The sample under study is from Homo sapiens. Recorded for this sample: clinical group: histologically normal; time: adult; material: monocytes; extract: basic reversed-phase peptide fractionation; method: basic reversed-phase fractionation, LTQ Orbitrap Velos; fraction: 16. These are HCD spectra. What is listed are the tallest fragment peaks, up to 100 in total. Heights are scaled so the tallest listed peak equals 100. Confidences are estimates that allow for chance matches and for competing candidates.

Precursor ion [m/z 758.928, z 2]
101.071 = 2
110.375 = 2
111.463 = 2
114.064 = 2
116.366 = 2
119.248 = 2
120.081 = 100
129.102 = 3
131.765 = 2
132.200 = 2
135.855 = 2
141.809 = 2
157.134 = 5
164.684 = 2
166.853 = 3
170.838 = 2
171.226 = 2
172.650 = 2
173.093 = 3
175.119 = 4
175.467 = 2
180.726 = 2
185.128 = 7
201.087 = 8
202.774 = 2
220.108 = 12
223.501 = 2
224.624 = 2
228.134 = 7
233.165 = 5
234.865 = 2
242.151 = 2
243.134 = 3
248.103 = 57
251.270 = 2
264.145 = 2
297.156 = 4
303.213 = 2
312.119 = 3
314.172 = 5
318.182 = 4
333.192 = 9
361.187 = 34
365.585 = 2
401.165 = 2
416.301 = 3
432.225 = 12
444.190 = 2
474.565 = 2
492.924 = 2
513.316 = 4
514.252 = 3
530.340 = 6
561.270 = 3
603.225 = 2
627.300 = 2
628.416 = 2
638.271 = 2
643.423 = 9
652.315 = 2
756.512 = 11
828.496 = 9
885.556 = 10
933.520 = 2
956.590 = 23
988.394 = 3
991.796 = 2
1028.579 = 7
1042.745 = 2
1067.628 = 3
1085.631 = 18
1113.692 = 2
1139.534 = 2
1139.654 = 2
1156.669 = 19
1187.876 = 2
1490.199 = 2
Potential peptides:
- [+43.0058]-GFLAEAELLNLRK | 99%
Matched intensity: 76%
Bond coverage: 10 of 12
Protein match: Transketolase (TKT, P29401)
Position in protein: 90-102
Precursor neutral mass: 1515.841 Da
Order taken from the database: G1-F2, R12-K13
Peak annotations: Imm-F 120.081; y1-H2O+ 129.102; int LA-CO 157.134; int AE-CO 173.093; int LA 185.128; int AE 201.087; a2+ 220.108; int LN 228.134; int EL 243.134; b2+ 248.103; y2+ 303.213; int LAE 314.172; a3+ 333.192; b3+ 361.187; int AEAE 401.165; y3+ 416.301; b4+ 432.225; y4-NH3+ 513.316; y4+ 530.340; b5+ 561.270; y5+ 643.423; y6+ 756.512; y7+ 885.556; y8+ 956.590; y9-H2O+ 1067.628; y9+ 1085.631; y10-NH3+ 1139.654; y10+ 1156.669